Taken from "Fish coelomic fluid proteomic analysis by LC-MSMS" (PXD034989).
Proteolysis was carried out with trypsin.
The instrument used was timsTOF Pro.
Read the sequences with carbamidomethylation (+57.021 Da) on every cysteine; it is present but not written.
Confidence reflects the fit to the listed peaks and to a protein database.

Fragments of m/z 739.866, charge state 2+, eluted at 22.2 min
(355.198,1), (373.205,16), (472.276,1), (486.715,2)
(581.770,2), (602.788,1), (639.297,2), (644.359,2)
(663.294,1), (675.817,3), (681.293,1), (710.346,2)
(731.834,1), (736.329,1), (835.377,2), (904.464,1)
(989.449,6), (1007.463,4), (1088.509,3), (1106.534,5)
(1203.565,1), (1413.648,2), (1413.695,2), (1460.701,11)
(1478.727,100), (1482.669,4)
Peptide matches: {"KFCGNEVATVPEK": "90%"}
PTMs: only the fixed ones | Theoretical neutral mass: 1477.7235 Da | Explained intensity: 82% | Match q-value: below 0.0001 | Neutral mass: 1477.717 Da | Order not fixed by the main ion series: F2-V7, A8-T9, E12-K13
Peak labels:
prec	1478.727
y3	373.205
b9-H2O	989.449
b10	1106.534
b9	1007.463
b10-H2O	1088.509
y12++	675.817
b7	835.377
y6	644.359
y3-H2O	355.198
b11	1203.565
y4	472.276